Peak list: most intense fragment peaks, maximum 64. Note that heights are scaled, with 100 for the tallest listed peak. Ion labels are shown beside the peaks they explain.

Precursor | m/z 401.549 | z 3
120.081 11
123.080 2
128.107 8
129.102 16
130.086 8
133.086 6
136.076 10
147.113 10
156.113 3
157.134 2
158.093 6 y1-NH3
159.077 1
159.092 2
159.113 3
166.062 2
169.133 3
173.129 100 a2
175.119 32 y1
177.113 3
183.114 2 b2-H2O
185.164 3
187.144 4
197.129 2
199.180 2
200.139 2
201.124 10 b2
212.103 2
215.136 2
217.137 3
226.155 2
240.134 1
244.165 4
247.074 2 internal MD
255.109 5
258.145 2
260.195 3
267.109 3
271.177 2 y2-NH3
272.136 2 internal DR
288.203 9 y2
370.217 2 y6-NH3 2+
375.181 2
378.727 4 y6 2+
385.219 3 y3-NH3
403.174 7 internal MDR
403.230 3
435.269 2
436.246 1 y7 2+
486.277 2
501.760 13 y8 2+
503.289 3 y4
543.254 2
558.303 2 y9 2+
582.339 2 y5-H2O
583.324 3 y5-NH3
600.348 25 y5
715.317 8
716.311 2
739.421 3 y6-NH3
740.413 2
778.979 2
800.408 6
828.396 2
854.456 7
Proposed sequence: SLMDRPTNIR (99%)
Bonds covered: 8 of 9; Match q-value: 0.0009; Source protein: Elongation factor 2 (COT3, A0A8H4IDG8); Residues: 11-20; Protein's organism: Aspergillus fumigatus

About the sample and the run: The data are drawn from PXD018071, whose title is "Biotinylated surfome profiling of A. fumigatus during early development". Biological source: Aspergillus fumigatus CEA10. Experimental condition: strain: CEA10; extract: SDS buffer extract. Digestion: trypsin. Mass spectrometer used: Q Exactive HF.